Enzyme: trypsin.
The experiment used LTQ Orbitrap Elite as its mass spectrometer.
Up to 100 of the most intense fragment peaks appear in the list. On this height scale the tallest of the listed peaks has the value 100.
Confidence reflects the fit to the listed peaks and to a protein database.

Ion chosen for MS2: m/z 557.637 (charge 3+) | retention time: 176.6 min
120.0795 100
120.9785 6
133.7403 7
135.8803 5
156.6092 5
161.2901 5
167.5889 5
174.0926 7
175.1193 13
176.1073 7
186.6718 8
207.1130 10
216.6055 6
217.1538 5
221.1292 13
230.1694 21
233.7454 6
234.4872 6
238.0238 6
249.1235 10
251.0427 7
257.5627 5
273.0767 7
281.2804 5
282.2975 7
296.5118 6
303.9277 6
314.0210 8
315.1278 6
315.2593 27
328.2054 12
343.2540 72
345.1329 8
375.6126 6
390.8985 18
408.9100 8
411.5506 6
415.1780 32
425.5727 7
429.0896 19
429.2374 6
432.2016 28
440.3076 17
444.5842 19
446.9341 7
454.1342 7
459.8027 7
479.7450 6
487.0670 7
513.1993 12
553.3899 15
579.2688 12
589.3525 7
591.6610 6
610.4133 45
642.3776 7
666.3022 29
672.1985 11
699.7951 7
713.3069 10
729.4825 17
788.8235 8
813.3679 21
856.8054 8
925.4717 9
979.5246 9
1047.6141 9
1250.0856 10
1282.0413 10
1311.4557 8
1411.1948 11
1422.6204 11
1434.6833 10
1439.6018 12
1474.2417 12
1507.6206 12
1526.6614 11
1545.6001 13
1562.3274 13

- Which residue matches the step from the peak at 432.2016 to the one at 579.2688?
  Difference 147.0672, in line with phenylalanine (F) (residue mass 147.0684).

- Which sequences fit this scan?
  (tmt)-LPLGFTFSFPC(cam)R (confidence 0.99)

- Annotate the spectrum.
  175.12 -> y1+ +R | 432.20 -> y3+ +PC(cam) | 216.61 -> y3++ | 579.27 -> y4+ +F | 666.30 -> y5+ +S | 813.37 -> y6+ +F | 343.25 -> b1+ +(tmt)-L | 440.31 -> b2+ +P | 553.39 -> b3+ +L | 610.41 -> b4+ +G | 415.18 -> y3-NH3+ | 315.26 -> a1+ | 221.13 -> internal FT-CO | 249.12 -> internal FT | 120.08 -> Imm-F | 230.17 -> whole tag

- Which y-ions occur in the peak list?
  y1, y3, y4, y5 and y6.